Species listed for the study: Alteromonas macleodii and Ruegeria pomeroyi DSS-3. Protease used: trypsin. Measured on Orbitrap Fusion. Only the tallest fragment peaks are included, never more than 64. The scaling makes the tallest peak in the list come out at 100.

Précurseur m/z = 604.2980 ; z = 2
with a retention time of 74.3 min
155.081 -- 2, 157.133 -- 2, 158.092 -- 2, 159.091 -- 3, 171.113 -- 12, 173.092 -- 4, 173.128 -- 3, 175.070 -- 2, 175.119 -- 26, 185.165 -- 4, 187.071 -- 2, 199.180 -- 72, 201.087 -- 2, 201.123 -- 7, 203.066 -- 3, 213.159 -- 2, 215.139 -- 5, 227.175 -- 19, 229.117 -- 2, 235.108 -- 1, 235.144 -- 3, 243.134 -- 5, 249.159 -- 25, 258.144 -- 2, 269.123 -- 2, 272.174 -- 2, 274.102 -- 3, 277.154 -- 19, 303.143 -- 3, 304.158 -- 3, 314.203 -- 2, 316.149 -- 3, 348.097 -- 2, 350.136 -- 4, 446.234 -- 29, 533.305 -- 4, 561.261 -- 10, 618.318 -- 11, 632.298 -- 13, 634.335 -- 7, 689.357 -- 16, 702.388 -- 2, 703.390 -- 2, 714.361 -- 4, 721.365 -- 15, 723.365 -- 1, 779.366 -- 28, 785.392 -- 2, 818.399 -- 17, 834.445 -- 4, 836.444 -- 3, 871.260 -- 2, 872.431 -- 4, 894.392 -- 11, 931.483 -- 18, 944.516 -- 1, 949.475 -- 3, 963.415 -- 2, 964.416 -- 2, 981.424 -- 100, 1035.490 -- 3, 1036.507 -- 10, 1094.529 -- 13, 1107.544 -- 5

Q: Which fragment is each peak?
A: 175.12 y1, 304.16 y2, 446.23 y4, 561.26 y5, 632.30 y6, 779.37 y7, 894.39 y8, 981.42 y9, 227.18 b2, 314.20 b3, 158.09 y1-NH3, 963.42 y9-H2O, 199.18 a2, 173.09 int AE-CO, 173.13 int IS-CO, 175.07 int SD-CO, 187.07 int AD, 201.09 int AE, 201.12 int IS, 203.07 int SD, 316.15 int ISD, 350.14 int SDF, 964.42 y9-H2O isotope

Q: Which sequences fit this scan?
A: IISDFADAAER [0.99]
Further peaks fit a co-eluting peptide: IYIEAGSGIER, charge 2, m/z 604.32; its peaks: 277.15 b2, 618.32 y6, 689.36 y7, 818.40 y8, 931.48 y9